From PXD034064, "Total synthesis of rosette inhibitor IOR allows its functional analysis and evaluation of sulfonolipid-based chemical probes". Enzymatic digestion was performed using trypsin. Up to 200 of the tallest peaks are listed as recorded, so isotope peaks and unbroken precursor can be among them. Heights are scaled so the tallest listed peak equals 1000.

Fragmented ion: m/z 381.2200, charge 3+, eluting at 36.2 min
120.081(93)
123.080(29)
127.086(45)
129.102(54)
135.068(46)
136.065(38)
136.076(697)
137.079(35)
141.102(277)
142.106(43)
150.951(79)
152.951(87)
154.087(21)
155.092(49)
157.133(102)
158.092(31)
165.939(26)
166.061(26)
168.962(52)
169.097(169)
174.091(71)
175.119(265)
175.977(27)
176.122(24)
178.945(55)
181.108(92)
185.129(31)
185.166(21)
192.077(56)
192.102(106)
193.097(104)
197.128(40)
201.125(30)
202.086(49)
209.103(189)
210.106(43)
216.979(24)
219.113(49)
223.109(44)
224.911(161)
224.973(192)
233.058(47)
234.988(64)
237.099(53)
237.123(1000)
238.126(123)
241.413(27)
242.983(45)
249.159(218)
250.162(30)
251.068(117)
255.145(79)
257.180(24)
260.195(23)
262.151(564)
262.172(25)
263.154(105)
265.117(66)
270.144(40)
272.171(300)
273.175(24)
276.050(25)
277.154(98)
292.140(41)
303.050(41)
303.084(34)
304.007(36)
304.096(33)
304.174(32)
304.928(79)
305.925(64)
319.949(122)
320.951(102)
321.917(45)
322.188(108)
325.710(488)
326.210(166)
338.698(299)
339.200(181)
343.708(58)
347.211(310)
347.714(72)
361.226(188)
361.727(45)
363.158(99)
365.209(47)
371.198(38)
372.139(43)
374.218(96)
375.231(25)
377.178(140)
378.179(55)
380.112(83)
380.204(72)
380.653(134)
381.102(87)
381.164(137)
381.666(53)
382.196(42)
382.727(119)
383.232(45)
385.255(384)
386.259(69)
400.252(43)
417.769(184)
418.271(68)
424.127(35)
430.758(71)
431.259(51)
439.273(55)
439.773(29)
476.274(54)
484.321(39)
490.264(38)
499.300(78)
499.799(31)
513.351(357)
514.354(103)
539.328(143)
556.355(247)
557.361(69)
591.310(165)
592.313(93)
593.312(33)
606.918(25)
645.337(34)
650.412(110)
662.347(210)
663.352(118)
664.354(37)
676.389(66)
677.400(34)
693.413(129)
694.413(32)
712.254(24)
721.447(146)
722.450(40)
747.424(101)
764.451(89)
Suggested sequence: no confident match
Precursor neutral mass: 1140.638 Da